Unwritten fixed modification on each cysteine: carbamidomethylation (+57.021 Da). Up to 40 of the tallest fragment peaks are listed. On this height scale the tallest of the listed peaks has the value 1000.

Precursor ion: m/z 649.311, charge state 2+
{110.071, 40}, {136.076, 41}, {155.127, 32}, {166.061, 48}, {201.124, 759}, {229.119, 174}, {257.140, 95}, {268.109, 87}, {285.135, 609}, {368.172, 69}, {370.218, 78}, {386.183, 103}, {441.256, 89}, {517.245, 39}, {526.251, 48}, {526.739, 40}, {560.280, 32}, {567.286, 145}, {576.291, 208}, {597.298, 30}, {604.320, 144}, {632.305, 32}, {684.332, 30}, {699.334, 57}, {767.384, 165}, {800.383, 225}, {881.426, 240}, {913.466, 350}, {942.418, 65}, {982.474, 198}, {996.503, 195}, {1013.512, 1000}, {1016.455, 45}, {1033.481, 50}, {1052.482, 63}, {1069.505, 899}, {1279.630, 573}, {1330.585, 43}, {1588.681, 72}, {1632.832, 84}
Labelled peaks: 136.076 immonium Y | 155.127 y(1) | 201.124 a(2) | 229.119 b(2) | 370.218 y(3) | 441.256 y(4) | 526.251 y(9)-H2O++ | 526.739 y(9)-NH3++ | 604.320 y(5) | 767.384 y(6) | 881.426 y(7) | 982.474 y(8) | 1052.482 y(9)-NH3 | 1069.505 y(9)
Sequence: DISTNYYASQK(+8.01), probability 99%
Modifications: a heavy SILAC label on K11
Intensity explained: 41%
Cleavages seen: 8 of 10
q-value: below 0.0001
Protein: Endoplasmin (HSP90B1, P14625)
Protein positions: 672-682
Species: Homo sapiens
Precursor neutral mass: 1296.607 Da
Residues whose order the peaks leave open: D1-I2, S9-Q10

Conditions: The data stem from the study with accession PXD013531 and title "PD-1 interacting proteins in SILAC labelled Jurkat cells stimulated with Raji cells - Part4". Sample: Homo sapiens. Sample details: strain: Jurkat T cells with heavy-labelled Raji B cells; material: PD-1-OST affinity-purified complexes from cell lysate; extract: Strep-Tactin affinity purification. Digestion: trypsin. Data were collected on Orbitrap Fusion Lumos. Fragment peaks have been charge-reduced to 1+ wherever their charge could be determined.